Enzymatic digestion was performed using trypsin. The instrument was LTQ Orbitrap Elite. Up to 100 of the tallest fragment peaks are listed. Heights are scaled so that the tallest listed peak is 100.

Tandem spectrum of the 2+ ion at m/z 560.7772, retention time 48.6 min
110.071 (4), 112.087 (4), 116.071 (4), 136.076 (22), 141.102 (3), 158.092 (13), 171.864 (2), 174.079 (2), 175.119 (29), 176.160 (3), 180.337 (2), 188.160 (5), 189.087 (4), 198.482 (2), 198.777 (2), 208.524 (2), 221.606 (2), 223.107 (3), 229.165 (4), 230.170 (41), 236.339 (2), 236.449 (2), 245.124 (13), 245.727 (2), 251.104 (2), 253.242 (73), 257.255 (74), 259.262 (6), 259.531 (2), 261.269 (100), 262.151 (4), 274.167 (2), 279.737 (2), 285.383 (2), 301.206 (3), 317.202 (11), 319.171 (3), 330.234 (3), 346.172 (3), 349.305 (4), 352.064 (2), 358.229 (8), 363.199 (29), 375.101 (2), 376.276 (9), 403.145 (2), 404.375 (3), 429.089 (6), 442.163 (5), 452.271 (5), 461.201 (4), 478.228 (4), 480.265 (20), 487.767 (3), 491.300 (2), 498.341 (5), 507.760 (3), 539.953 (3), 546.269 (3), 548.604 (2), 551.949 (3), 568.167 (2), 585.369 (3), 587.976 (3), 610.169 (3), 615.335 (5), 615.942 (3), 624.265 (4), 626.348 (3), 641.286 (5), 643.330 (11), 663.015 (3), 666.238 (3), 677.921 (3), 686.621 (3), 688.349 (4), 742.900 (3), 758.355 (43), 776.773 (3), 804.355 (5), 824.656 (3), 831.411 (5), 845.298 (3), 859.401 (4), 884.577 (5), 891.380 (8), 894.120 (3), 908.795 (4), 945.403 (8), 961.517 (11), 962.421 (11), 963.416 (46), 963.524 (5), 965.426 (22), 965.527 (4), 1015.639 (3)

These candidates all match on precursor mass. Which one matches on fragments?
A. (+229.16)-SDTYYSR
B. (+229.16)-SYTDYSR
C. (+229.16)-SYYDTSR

C, peptide (+229.16)-SYYDTSR. Ion matches (b and y): 5 for A, 7 for B and 11 for C.

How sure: confident, 99%
Marked peaks: 112.09 [imm. R-NH3]; 136.08 [imm. Y]; 158.09 [y(1)-NH3]; 175.12 [y(1)]; 230.17 [cleaved tag]; 245.12 [y(2)-NH3]; 262.15 [y(2)]; 317.20 [b(1)]; 346.17 [y(3)-NH3]; 363.20 [y(3)]; 442.16 [int. YYD]; 452.27 [a(2)]; 461.20 [y(4)-NH3]; 478.23 [y(4)]; 480.27 [b(2)]; 615.34 [a(3)]; 624.27 [y(5)-NH3]; 641.29 [y(5)]; 643.33 [b(3)]; 758.36 [b(4)]; 804.36 [y(6)]; 831.41 [a(5)]; 859.40 [b(5)]